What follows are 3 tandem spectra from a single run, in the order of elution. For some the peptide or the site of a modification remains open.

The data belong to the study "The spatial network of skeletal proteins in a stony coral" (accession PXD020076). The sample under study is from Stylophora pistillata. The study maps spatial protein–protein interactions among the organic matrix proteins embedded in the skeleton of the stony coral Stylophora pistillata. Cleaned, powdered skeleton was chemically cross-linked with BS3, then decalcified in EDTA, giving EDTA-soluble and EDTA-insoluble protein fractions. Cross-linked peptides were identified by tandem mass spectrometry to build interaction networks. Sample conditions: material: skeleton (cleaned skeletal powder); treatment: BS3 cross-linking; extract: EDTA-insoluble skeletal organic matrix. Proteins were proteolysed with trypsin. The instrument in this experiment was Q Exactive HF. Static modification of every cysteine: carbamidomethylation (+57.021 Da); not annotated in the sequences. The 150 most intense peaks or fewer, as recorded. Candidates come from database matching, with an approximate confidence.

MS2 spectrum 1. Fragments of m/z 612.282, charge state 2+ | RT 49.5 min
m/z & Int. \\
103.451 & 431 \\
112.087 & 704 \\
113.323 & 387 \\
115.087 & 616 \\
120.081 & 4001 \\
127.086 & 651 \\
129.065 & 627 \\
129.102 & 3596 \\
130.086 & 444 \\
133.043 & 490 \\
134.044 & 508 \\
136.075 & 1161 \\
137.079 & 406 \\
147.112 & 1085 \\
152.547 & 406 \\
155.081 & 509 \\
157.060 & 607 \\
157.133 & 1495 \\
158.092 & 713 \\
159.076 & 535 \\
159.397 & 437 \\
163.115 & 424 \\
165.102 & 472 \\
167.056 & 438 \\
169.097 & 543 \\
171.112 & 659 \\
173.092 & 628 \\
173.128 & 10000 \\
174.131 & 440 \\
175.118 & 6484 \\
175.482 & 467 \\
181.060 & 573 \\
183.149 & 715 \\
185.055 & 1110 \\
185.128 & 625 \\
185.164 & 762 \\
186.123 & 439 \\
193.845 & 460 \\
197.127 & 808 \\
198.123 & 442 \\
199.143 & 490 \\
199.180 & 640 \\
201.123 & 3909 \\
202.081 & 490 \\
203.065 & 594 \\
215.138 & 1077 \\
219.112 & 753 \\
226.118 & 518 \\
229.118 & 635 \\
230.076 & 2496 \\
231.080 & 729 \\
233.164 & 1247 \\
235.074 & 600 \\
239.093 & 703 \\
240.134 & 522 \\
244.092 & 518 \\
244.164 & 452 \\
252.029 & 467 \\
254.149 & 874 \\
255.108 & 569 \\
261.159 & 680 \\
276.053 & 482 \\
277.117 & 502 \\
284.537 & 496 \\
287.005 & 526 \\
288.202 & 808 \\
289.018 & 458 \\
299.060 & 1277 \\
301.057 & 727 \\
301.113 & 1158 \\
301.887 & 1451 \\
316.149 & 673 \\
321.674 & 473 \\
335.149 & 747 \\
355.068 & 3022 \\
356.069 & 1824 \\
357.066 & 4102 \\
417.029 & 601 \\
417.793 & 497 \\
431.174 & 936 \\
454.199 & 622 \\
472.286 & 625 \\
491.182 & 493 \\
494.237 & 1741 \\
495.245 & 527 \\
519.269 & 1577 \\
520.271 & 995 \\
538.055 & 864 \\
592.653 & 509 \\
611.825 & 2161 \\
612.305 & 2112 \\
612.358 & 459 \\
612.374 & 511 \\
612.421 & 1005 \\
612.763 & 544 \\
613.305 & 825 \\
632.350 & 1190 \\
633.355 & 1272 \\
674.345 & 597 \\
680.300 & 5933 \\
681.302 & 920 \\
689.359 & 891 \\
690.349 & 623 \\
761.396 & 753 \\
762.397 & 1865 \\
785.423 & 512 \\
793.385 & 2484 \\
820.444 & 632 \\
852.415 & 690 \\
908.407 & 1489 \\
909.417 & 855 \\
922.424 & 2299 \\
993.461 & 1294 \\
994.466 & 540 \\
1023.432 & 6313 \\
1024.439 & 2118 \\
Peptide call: SIDDLGEGM[+31.9898]VR (good, 85%)
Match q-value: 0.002
Taxon: Stylophora pistillata
Neutral mass: 1222.549 Da
Order taken from the database: S1-I2, G6-E7, G8-V10
Labelled peaks:
112.09	R-NH3 immonium
158.09	y1-NH3
173.13	a2
174.13	a2 M+1
175.12	y1
201.12	b2
244.09	GEG internal
316.15	b3
431.17	b4
494.24	y4
495.25	y4 M+1
680.30	y6
681.30	y6 M+1
793.39	y7
908.41	y8
909.42	y8 M+1
1023.43	y9
1024.44	y9 M+1

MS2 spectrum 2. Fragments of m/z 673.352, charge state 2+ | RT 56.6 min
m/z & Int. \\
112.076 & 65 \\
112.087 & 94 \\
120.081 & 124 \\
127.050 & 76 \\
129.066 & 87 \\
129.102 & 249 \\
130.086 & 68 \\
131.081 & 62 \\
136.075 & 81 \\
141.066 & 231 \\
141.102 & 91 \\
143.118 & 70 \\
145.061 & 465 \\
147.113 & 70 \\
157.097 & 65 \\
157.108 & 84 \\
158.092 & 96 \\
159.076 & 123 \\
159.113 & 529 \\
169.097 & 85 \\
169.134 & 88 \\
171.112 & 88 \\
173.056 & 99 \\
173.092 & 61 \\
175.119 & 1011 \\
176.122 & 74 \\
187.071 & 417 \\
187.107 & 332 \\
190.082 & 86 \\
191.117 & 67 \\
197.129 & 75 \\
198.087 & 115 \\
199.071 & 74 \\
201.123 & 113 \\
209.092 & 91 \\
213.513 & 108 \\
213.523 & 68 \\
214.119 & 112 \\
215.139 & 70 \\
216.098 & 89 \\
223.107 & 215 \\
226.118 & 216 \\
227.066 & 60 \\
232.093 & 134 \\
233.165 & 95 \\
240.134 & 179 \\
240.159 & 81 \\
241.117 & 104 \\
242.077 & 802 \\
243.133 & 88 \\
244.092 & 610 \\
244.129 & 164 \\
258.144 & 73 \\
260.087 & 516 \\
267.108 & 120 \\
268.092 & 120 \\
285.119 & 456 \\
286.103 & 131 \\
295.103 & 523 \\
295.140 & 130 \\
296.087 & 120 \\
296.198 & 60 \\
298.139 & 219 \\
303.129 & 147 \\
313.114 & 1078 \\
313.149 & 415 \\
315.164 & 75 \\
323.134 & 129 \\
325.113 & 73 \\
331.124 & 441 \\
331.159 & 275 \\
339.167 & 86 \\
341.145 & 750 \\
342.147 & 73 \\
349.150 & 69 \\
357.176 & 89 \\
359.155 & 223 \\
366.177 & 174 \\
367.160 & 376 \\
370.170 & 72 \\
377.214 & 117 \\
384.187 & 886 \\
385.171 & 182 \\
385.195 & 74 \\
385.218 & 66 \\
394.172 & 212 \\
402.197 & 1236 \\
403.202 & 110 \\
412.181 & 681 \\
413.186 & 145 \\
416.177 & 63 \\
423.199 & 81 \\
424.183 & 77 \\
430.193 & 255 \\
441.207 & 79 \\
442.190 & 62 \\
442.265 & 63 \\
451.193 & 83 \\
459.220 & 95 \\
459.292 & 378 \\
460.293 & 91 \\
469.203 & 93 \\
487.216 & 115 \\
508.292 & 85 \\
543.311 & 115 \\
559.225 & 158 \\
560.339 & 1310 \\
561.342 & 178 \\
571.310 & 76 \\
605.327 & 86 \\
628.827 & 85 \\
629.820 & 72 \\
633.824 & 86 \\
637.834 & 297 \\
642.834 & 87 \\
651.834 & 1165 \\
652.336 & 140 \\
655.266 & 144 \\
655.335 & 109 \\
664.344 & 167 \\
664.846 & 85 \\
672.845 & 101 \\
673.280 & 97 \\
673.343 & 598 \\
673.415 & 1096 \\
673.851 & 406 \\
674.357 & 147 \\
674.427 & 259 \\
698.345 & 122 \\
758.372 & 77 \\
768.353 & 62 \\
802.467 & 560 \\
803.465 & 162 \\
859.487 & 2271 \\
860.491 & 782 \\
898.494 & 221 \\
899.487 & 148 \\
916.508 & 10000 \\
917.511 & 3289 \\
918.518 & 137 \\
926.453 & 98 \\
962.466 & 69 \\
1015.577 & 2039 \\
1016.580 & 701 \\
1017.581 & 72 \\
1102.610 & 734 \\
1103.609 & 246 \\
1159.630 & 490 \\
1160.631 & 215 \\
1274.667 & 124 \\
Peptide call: EGSGVGLLEVETR (fair, 70%); or EGGSVGLLEVETR (speculative, 15%)
Two adjacent residues could be the other way round.
Neutral mass: 1344.689 Da
Labelled peaks, taking the likeliest candidate:
112.09	R-NH3 immonium
127.05	GS-H2O internal
129.10	GV-CO internal
143.12	GL-CO internal
145.06	GS internal
157.10	GV internal
157.11	y1-H2O
158.09	y1-NH3
159.08	a2
171.11	GL internal
175.12	y1
176.12	y1 M+1
187.07	b2
214.12	GVG internal
215.14	LE-CO internal
226.12	SGV-H2O internal
243.13	LE internal
244.13	SGV internal
303.13	a4
313.11	b4-H2O
331.12	b4
402.20	a5
403.20	a5 M+1
412.18	b5-H2O
413.19	b5-H2O M+1
430.19	b5
459.22	a6
469.20	b6-H2O
487.22	b6
508.29	y9++
571.31	y11-H2O++
664.34	prec-H2O++
664.85	prec-H2O++ M+1
859.49	y7
860.49	y7 M+1
898.49	y8-H2O
916.51	y8
917.51	y8 M+1
918.52	y8 M+2
1015.58	y9
1016.58	y9 M+1
1017.58	y9 M+2
1159.63	y11
1160.63	y11 M+1

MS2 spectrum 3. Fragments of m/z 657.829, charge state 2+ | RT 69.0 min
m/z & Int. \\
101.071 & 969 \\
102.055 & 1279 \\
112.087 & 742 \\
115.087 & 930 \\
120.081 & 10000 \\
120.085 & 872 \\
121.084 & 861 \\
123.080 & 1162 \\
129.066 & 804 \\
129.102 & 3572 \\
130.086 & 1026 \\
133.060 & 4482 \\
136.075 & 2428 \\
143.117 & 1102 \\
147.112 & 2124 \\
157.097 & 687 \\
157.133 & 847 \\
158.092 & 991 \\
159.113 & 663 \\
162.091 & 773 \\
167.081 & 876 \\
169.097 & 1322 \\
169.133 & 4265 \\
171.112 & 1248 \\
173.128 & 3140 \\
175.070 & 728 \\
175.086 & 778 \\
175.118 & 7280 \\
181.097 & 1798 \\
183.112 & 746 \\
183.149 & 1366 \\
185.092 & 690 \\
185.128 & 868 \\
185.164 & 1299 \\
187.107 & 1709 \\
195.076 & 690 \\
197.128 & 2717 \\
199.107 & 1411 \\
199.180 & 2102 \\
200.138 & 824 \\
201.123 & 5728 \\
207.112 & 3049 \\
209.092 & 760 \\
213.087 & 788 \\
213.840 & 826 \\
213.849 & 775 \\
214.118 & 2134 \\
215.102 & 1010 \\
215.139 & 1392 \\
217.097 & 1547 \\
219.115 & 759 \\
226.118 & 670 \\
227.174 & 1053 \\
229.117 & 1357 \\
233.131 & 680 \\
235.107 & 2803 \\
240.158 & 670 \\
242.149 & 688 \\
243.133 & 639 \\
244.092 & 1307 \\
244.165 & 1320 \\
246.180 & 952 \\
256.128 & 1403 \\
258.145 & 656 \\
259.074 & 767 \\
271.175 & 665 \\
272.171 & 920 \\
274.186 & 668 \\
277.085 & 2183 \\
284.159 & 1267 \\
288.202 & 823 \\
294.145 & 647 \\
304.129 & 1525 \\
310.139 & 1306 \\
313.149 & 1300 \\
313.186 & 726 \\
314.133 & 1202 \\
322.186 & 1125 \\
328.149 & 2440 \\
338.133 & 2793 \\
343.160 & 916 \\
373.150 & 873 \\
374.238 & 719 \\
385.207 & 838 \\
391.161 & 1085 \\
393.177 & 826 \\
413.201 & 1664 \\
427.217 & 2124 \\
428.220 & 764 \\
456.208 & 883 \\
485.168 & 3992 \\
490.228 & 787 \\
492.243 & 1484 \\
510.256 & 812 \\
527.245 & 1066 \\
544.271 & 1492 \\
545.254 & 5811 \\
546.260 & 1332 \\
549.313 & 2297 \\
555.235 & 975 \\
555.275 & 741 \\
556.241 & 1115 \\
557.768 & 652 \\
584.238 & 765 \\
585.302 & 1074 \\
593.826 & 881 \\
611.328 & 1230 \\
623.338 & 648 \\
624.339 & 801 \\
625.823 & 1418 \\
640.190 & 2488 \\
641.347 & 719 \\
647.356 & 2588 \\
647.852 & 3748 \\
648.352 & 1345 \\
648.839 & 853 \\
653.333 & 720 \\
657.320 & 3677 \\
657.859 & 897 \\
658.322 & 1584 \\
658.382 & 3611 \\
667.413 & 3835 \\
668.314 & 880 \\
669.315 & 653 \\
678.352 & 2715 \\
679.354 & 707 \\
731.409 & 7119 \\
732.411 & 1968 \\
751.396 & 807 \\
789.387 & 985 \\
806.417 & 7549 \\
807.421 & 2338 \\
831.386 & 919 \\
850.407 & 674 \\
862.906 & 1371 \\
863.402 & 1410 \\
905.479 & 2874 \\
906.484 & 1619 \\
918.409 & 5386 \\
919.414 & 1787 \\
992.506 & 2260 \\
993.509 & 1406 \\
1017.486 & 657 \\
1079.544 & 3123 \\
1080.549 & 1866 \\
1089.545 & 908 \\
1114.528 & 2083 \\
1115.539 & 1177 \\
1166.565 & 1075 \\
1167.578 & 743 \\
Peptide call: FSSSVQENLFR picked at isotope +1 (firm, 99%)
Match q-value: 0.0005
Taxon: Stylophora pistillata
Neutral mass: 1313.643 Da (M+1 peak)
Order taken from the database: N8-L9
Labelled peaks:
101.07	Q immonium
102.06	E immonium
112.09	R-NH3 immonium
120.08	F immonium
121.08	F immonium M+1
158.09	y1-NH3
175.12	y1
207.11	a2
217.10	b2-H2O
235.11	b2
294.15	a3
304.13	b3-H2O
322.19	y2
391.16	b4-H2O
490.23	b5-H2O
549.31	y4
657.32	prec++
678.35	y5
679.35	y5 M+1
789.39	y6-NH3
806.42	y6
807.42	y6 M+1
905.48	y7
906.48	y7 M+1
992.51	y8
993.51	y8 M+1
1079.54	y9
1080.55	y9 M+1
1166.57	y10
1167.58	y10 M+1